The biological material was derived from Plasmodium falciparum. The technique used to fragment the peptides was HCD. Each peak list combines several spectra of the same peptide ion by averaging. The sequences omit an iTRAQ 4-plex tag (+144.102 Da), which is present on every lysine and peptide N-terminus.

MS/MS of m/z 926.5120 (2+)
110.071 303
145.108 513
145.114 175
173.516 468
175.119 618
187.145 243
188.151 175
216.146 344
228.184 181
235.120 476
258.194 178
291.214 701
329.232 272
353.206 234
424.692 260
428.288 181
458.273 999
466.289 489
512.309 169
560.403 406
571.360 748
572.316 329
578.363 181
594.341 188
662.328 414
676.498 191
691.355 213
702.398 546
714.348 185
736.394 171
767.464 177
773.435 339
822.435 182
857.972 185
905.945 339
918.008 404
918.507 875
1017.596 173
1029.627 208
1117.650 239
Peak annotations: 175.12 = y1 +R, 560.40 = y3 +IK, 1117.65 = y8, 216.15 = b1 +A, 329.23 = b2 +L, 458.27 = b3 +E, 572.32 = b4 +N, 188.15 = a1, 145.11 = intact tag
Proposed peptide: ALENYTNINDIKR (0.99)
Modified residues: only the fixed ones
Elemental formula: C75[13C]6H134N22[15N]2O25
Calculated mass: 1851.0094 Da
Explained intensity: 28%
Backbone bonds with an ion: 7 of 12